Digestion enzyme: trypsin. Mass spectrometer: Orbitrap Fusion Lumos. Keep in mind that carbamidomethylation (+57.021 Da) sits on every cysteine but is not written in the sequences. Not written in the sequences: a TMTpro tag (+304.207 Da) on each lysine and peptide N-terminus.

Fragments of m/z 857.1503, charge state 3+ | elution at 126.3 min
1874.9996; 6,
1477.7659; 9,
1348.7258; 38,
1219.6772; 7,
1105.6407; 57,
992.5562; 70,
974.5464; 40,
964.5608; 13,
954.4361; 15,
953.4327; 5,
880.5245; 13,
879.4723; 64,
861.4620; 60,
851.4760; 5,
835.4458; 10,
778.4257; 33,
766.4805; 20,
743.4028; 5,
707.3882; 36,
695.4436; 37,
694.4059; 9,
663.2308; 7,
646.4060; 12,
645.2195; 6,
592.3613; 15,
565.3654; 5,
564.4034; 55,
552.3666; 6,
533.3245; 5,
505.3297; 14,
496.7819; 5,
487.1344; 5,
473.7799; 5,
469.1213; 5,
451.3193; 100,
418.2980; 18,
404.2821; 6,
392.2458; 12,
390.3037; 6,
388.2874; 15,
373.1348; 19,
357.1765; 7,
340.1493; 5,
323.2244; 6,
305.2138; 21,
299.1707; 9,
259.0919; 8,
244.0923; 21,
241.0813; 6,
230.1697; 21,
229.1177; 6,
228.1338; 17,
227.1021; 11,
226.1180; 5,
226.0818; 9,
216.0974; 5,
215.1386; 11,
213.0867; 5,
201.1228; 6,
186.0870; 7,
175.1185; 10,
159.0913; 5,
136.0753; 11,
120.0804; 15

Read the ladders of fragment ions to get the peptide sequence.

For the precursor at m/z 857.1503 in charge state 3+, the neutral mass is 2568.429 Da.

y ions, from the C-terminus, starting at water plus a proton (19.018):
y1 451.3193: +432.3015 = K(+304.21)
y2 564.4034: +113.0841 = L/I
y3 695.4436: +131.0402 = M
y4 766.4805: +71.0369 = A
y5 880.5245: +114.0440 = N
From the final y ion to the whole peptide (MH+): 1688.91 = a gap (residues unknown)

b series (read from the N-terminus; start 1.007, a proton):
b1 392.2458: +391.2385 = S with the terminal +304.21
b2 505.3297: +113.0839 = L/I
b3 592.3613: +87.0316 = S
b4 707.3882: +115.0269 = a gap consistent with D
b5 778.4257: +71.0375 = A
b6 879.4723: +101.0466 = T
b7 992.5562: +113.0839 = L/I
b8 1105.6407: +113.0845 = L/I
b9 1219.6772: +114.0365 = N
b10 1348.7258: +129.0486 = E
b11 1477.7659: +129.0401 = E
b ion 1874.9996: +397.2337 = a gap (residues unknown)
Remainder from the last b ion to MH+ minus water: 676.43 = a gap (residues unknown)

Given the precursor mass, the b ion at 1477.7659 and the y ion at 880.5245 break bonds that are 212.15 apart: possibly L/I + V

That gives SLS[115.0269 Da]ATLLNEE[212.15 Da]NAMLK; these steps do not settle the rest. Leu and Ile weigh the same, so both are written L.

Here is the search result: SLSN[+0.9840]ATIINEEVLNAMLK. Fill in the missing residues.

Gap 115.0269 -> N[+0.9840] (115.027)
Gap 212.15 -> VL (212.152)
Whole peptide: calculated 2568.433 Da, measured 2568.429.

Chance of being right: 99%
What each peak is:
mz,ion
451.3193,y1 +K
564.4034,y2 +L
695.4436,y3 +M
766.4805,y4 +A
880.5245,y5 +N
392.2458,b1 +S
505.3297,b2 +L
592.3613,b3 +S
707.3882,b4 +N[+0.9840]
778.4257,b5 +A
879.4723,b6 +T
992.5562,b7 +I
1105.6407,b8 +I
1219.6772,b9 +N
1348.7258,b10 +E
1477.7659,b11 +E
1874.9996,b15
861.4620,b6-18
974.5464,b7-18
964.5608,a7
851.4760,parent-17^3
186.0870,internal-NA
201.1228,internal-LS
215.1386,internal-TI
216.0974,internal-NE-28
226.0818,internal-NE-18
228.1338,internal-IN
229.1177,internal-EV
241.0813,internal-EE-18
244.0923,internal-NE
259.0919,internal-EE
299.1707,internal-LNA
357.1765,internal-INE
373.1348,internal-NEE
305.2138,cleaved tag